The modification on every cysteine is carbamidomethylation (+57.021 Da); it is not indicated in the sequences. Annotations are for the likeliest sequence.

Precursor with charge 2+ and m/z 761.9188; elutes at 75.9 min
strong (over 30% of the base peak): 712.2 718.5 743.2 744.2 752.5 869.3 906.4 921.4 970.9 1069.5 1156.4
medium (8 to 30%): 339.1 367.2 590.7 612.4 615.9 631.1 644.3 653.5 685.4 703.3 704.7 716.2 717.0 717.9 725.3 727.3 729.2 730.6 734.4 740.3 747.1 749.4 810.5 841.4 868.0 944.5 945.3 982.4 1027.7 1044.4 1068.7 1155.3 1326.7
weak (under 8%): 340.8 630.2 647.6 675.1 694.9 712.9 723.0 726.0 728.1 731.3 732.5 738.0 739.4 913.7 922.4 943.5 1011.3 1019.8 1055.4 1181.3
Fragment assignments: 612.4: y6; 740.3: y7; 869.3: y8; 982.4: y9; 1069.5: y10; 1156.4: y11; 1326.7: y13; 712.2: y14 2+; 367.2: b4; 339.1: a4; 752.5: precursor-H2O 2+
Shortlist:
1. VPGISSIEQGMTGLK(+6) | 0.99
Precursor error: +4.1 ppm
Intensity explained: 32%
Species: Mus musculus

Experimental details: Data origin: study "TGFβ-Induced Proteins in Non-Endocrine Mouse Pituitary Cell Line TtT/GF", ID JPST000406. Organism(s): Mus musculus. Protein digestion was performed with trypsin. Note that the instrument was LTQ Orbitrap. The fragment scans are low resolution (about ±0.5 m/z).